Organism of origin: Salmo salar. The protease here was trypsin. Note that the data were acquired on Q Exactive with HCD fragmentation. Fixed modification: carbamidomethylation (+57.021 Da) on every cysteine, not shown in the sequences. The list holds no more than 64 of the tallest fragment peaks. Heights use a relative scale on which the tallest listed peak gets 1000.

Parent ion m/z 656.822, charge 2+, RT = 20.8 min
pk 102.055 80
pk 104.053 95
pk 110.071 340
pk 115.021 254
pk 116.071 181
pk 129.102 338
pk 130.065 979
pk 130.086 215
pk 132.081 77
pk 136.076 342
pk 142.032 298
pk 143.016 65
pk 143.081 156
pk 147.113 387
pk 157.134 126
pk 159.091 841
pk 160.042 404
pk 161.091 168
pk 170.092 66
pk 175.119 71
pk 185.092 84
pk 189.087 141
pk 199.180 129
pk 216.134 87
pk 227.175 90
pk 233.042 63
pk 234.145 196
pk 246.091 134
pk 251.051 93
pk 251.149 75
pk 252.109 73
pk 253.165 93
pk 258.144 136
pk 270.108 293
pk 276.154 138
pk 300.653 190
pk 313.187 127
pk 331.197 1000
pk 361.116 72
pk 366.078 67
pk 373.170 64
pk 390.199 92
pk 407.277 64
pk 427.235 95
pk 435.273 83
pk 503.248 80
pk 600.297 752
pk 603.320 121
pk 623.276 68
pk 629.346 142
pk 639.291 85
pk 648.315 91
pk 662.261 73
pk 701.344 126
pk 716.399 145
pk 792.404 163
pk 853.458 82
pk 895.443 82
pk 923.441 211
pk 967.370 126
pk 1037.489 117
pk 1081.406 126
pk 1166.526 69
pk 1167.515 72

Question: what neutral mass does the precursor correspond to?
Computed: 1311.629 Da. Method: (m/z − 1.00728) × 2.

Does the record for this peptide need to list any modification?
None.

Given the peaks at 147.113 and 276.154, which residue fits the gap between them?
Taking the difference yields 129.041, in agreement with glutamate (E), residue mass 129.043.

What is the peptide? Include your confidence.
IREMVYMNEK
P(correct): 99%

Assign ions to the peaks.
y1: 147.113
y2: 276.154
y3: 390.199
b5: 629.346
b6: 792.404
b7: 923.441
b8: 1037.489
b9: 1166.526
y1-H2O: 129.102
y1-NH3: 130.086
y2-H2O: 258.144
y3-NH3: 373.170
b2-NH3: 253.165
parent-NH3^2+: 648.315
E immonium: 102.055
M immonium: 104.053
Y immonium: 136.076

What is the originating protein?
C3/C5 convertase (LOC106602980, A0A1S3RH23), residues 399 to 408.

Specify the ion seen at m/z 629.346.
m/z 629.346 corresponds to b5, i.e. the first 5 residues (IREMV), charge 1+.

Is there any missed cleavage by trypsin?
1, on the C-terminal side of R2.